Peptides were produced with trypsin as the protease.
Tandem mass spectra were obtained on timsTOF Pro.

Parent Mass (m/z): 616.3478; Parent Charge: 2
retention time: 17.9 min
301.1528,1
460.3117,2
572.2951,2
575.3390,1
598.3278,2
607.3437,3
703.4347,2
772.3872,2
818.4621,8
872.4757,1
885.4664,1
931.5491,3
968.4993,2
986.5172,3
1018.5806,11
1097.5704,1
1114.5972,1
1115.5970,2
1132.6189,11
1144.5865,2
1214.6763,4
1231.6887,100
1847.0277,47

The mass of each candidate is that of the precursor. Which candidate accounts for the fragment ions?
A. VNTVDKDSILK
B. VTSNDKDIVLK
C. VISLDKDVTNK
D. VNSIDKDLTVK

Best fit: D
Totals of matched b and y ions: 7 for A, 1 for B, 1 for C and 11 for D.

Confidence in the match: 99%
Fragment matches: 1231.69 prec | 1132.62 y10 | 1018.58 y9 | 818.46 y7 | 607.34 prec-H2O^2 | 986.52 b9 | 931.55 y8 | 772.39 b7 | 703.43 y6 | 968.50 b9-H2O | 460.31 y4 | 1115.60 y10-NH3 | 301.15 b3 | 885.47 b8 | 1114.60 y10-H2O | 575.34 y5